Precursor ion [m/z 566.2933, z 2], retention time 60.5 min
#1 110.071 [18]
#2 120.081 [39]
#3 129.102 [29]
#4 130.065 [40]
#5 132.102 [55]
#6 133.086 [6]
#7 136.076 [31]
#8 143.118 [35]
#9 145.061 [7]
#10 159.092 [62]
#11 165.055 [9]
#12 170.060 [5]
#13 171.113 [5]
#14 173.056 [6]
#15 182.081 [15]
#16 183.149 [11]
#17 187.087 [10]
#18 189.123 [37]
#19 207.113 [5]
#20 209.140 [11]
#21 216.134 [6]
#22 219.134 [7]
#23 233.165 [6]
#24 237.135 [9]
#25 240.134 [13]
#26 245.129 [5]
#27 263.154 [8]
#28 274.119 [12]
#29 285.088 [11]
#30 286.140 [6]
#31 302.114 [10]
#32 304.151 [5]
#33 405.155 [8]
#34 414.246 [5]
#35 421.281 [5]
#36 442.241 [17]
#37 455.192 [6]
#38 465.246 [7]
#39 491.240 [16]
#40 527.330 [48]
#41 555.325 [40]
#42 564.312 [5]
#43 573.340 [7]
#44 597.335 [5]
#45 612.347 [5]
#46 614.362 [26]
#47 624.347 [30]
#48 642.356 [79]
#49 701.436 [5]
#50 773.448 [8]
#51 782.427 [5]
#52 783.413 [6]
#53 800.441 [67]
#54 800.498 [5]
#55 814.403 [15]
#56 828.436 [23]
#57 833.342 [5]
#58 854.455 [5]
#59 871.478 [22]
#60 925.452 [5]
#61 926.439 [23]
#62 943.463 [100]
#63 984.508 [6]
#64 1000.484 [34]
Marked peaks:
ion	m/z
y(1)	132.102
DG-CO internal	145.061
W immonium	159.092
y(2)-H2O	171.113
DG internal	173.056
y(2)	189.123
b(2)-NH3	237.135
SW internal	274.119
y(3)-H2O	286.140
WD internal	302.114
y(3)	304.151
a(4)	414.246
b(4)	442.241
a(5)	527.330
b(5)	555.325
a(6)	614.362
b(6)-H2O	624.347
b(6)	642.356
a(7)	800.441
b(7)	828.436
b(8)-H2O	925.452
b(8)-NH3	926.439
b(8)	943.463
b(9)	1000.484
Peptide call: RPTSISWDGL, 99%
Matched intensity: 60%
Bonds covered: 6 of 9
Taxon: Homo sapiens
Measured neutral mass: 1130.572 Da
Order not fixed by the main ion series: R1-S4

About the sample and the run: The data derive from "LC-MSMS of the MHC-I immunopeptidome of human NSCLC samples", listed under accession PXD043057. Source species: Homo sapiens. Recorded for this sample: material: lung tumor tissue; clinical group: non-small cell lung carcinoma; extract: MHC class I immunoprecipitation (W6/32), eluted peptides. Protease: none. Spectra from orbitrap.